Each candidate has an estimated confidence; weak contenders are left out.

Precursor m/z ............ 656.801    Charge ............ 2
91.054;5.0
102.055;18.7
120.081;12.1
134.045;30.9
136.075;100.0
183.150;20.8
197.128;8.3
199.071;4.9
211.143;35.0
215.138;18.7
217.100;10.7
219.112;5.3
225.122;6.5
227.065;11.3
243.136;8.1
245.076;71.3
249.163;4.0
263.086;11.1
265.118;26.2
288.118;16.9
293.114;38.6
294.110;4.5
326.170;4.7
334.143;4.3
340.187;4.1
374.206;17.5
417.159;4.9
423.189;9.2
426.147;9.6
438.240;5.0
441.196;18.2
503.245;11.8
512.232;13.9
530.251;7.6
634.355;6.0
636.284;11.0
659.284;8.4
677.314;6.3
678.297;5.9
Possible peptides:
- ELTDAFPLYED (confidence 99%)
Formula: C60H85N11O22
Matched intensity: 82%
Bonds covered: 6 of 10
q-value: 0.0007
Protein match: Serine hydroxymethyltransferase (glyA, Q04KR0)
Taxon: Streptococcus pneumoniae
Precursor neutral mass: 1311.587 Da
Assignments: y1 at 134.045 | y2 at 263.086 | y3 at 426.147 | y5 at 636.284 | b2 at 243.136 | b5 at 530.251 | b6 at 677.314 | y2-H2O at 245.076 | b2-H2O at 225.122 | b3-H2O at 326.170 | b4-H2O at 441.196 | b5-H2O at 512.232 | a1 at 102.055 | a2 at 215.138 | int. PL-CO at 183.150 | int. PL at 211.143 | int. AF at 219.112 | int. YE-CO at 265.118 | int. TDA at 288.118 | int. YE at 293.114 | int. PLY at 374.206 | F immonium at 120.081 | Y immonium at 136.075

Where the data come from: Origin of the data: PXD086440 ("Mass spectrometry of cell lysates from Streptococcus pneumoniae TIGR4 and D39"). Species listed for the study: Streptococcus pneumoniae TIGR4 and Streptococcus pneumoniae D39. Sample details: strain: D39; genotype: wild type; material: cell lysate; extract: size-exclusion fractions 4-5, >10 kDa, SDS-PAGE band. The proteins had been digested by trypsin. The peptides were measured on Q Exactive HF.